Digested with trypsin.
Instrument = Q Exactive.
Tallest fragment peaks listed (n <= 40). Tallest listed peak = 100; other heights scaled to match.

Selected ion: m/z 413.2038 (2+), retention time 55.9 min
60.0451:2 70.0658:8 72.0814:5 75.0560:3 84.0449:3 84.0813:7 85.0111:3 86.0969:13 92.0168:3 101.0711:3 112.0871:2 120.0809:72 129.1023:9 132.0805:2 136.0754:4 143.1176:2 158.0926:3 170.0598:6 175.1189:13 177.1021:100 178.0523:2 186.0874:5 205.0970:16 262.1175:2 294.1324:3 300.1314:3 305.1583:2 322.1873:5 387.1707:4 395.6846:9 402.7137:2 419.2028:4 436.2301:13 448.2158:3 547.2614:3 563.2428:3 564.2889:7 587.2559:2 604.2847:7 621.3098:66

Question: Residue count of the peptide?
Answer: A total of 7 residues.

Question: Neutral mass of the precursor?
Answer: 824.393 Da, calculated as (m/z − 1.00728) × 2.

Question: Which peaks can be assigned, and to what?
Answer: 175.1189 (y1+) | 322.1873 (y2+) | 436.2301 (y3+) | 564.2889 (y4+) | 621.3098 (y5+) | 205.0970 (b2+) | 262.1175 (b3+) | 158.0926 (y1-NH3+) | 305.1583 (y2-NH3+) | 419.2028 (y3-NH3+) | 547.2614 (y4-NH3+) | 604.2847 (y5-NH3+) | 177.1021 (a2+) | 186.0874 (internal-GQ) | 300.1314 (internal-GQN) | 84.0449 (immonium Q-NH3) | 101.0711 (immonium Q) | 112.0871 (immonium R-NH3) | 120.0809 (immonium F)

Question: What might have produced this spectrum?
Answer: GFGQNFR (firm, 99%)

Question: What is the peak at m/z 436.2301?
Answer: That peak, m/z 436.2301, is y3+: the last 3 residues (NFR), charge 1+.

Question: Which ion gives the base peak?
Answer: m/z 177.1021 is assigned as a2+, that is, the first 2 residues (GF), charge 1+, minus CO.